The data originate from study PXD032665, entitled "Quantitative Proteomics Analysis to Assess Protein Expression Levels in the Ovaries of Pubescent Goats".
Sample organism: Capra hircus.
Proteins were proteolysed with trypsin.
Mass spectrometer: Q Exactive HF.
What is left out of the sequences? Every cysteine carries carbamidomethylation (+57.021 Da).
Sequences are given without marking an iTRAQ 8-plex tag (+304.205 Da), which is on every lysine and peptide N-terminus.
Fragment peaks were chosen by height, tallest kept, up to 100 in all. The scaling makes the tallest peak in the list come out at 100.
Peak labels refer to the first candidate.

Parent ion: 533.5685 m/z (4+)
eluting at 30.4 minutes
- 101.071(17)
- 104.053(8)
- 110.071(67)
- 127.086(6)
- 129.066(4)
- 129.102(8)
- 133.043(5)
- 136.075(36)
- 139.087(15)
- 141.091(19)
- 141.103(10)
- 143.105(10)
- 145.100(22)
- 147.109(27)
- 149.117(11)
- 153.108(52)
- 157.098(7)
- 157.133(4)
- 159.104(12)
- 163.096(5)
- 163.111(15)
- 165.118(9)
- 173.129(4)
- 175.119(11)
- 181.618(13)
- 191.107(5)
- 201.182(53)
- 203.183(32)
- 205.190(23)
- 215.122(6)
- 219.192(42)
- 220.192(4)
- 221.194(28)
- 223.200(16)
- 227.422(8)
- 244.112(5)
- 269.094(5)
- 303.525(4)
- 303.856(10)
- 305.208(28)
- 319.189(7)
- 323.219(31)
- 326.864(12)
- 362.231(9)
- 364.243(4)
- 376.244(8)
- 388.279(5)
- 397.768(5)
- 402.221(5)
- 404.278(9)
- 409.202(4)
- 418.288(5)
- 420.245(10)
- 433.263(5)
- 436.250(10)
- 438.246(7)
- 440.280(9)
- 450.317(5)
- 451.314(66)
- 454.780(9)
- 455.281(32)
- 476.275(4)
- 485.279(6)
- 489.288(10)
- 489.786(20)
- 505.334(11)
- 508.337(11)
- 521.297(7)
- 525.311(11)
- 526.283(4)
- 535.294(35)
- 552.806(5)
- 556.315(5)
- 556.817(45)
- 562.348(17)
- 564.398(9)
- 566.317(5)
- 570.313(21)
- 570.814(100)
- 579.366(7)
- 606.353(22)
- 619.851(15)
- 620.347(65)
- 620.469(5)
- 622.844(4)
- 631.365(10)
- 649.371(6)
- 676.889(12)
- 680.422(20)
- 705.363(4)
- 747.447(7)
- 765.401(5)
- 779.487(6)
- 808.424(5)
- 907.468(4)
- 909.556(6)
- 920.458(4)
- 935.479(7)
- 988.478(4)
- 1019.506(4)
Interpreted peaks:
y1 +K: 451.314
y2 +Q: 579.366
y3 +T: 680.422
y4 +V: 779.487
b1 +G: 362.231
b2^2 +K: 397.768
b3 +D: 909.556
b3^2: 455.281
b4^2 +C: 535.294
b5^2 +A: 570.814
b6^2 +V: 620.347
b7^2 +I: 676.889
y2-NH3: 562.348
immonium Q: 101.071
immonium C(cam): 133.043
cleaved tag: 305.208
Best hit: GKDCAVIVTQK (prob. 0.99)
Modified residues: only the fixed ones | Formula: C72[13C]21H163N24[15N]3O26S | Calculated mass: 2130.2599 Da | Cleavages seen: 10 of 10 | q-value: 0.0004 | Observed mass: 2130.245 Da | Residues whose order the peaks leave open: none